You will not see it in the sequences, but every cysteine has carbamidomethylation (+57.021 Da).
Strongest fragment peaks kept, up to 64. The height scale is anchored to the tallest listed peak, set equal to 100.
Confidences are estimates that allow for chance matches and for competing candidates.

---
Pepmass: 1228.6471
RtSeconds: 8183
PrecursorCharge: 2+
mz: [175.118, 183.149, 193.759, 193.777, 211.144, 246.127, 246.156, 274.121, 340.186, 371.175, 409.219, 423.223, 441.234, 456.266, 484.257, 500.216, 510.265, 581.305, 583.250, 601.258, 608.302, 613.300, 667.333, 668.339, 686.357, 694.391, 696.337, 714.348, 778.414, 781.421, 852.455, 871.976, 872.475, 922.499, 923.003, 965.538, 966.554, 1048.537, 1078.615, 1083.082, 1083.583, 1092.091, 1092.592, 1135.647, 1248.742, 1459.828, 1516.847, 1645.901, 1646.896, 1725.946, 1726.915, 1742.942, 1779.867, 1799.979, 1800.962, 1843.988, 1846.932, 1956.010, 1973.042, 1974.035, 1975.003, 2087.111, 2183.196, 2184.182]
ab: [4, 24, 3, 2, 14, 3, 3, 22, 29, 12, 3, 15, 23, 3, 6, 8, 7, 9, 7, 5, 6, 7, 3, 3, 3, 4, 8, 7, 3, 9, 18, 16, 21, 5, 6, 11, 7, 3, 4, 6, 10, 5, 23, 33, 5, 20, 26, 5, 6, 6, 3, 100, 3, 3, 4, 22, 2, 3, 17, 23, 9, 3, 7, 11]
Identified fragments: y(1) = 175.12, PI-CO internal = 183.15, PI internal = 211.14, a(2) = 246.13, y(2) = 246.16, b(2) = 274.12, PIE internal = 340.19, b(3) = 371.18, y(3) = 409.22, PIET internal = 441.23, a(4) = 456.27, b(4) = 484.26, CPIE internal = 500.22, y(4) = 510.27, y(5) = 581.31, PEGPNI internal = 608.30, b(5) = 613.30, PIETPE internal = 667.33, a(6) = 686.36, y(6) = 694.39, b(6)-H2O = 696.34, b(6) = 714.35, y(7) = 781.42, y(8) = 852.46, y(17)^2 = 871.98, y(17)^2 isotope = 872.48, y(18)^2 = 922.50, y(18)^2 isotope = 923.00, y(9) = 965.54, y(10) = 1078.62, y(21)-H2O^2 = 1083.08, y(21)-NH3^2 = 1083.58, y(21)^2 = 1092.09, y(11) = 1135.65, y(12) = 1248.74, y(14) = 1459.83, y(15) = 1516.85, y(16) = 1645.90, y(16) isotope = 1646.90, y(17) = 1742.94, y(18) = 1843.99, y(19)-NH3 = 1956.01, y(19) = 1973.04, y(19) isotope = 1974.04
Proposed sequence: ICPIETPEGPNIGLIASLATYAR
Probability correct: 0.99
Modifications: only the fixed ones; Precursor error: +0.6 ppm; Bonds covered: 20 of 22; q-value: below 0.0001; Species: Bdellovibrio bacteriovorus; Order not shown by the fragments: I1-C2, P10-N11

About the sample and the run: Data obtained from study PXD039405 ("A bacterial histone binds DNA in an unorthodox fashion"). Experimental condition: organism: Bdellovibrio bacteriovorus; material: cells; extract: whole cell extract; method: Q Exactive, HCD, 120 min gradient. Enzyme: trypsin. For these spectra the fragmentation method was HCD.